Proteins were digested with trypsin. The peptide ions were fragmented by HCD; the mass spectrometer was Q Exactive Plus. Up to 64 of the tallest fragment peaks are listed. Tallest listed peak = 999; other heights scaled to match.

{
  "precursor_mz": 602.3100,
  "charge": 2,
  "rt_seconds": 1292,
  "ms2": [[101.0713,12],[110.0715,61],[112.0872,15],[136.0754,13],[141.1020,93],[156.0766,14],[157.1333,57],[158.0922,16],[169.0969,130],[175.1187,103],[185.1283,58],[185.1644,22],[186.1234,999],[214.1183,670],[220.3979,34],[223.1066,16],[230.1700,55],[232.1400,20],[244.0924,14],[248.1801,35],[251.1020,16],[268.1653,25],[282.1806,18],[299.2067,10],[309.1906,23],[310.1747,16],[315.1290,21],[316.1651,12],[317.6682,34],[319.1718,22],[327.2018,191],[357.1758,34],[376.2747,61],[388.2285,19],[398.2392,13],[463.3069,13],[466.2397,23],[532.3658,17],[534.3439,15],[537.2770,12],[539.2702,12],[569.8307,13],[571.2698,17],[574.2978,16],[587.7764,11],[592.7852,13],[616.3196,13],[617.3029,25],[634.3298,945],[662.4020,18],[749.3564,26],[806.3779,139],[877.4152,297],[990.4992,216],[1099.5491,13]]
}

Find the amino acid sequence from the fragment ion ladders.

The precursor at m/z 602.3100, charge 2+, has a neutral mass of 1202.605 Da.

Starting from water plus a proton (19.018), the y series reads from the C-terminus:
y1 175.1187: +156.1009 = R
y2 232.1400: +57.0213 = G
y3 319.1718: +87.0318 = S
y4 466.2397: +147.0679 = F
y5 537.2770: +71.0373 = A
y6 634.3298: +97.0528 = P
y7 749.3564: +115.0266 = D
y8 806.3779: +57.0215 = G
y9 877.4152: +71.0373 = A
y10 990.4992: +113.0840 = L/I
What is left from the last y ion to MH+: 213.11 = a mass that would fit G + R, or N + V

The b-ion series, read from the N-terminus, with a start of 1.007 (one proton):
b2 214.1183: +213.1110 = a mass that would fit G + R, or N + V
b3 327.2018: +113.0835 = L/I
b4 398.2392: +71.0374 = A

What the steps support is [213.1110 Da]LAGDPAFSGR; they leave the rest open. L = Leu or Ile.

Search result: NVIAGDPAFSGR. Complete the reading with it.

213.1110 Da is NV, whose residues add up to 213.111.
The peptide's calculated mass is 1202.604 Da.

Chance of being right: 99%
Peak annotations:
112.0872,imm. R-NH3
141.1020,internal-PA-CO
157.1333,internal-IA-CO
158.0922,y1-NH3
169.0969,internal-PA
175.1187,y1
185.1283,internal-IA
186.1234,a2
214.1183,b2
232.1400,y2
244.0924,internal-AGD
299.2067,a3
309.1906,b3-H2O
310.1747,b3-NH3
316.1651,internal-PAF
317.6682,y6²⁺
319.1718,y3
327.2018,b3
357.1758,internal-IAGD
398.2392,b4
466.2397,y4
537.2770,y5
616.3196,y6-H2O
617.3029,y6-NH3
634.3298,y6
749.3564,y7
806.3779,y8
877.4152,y9
990.4992,y10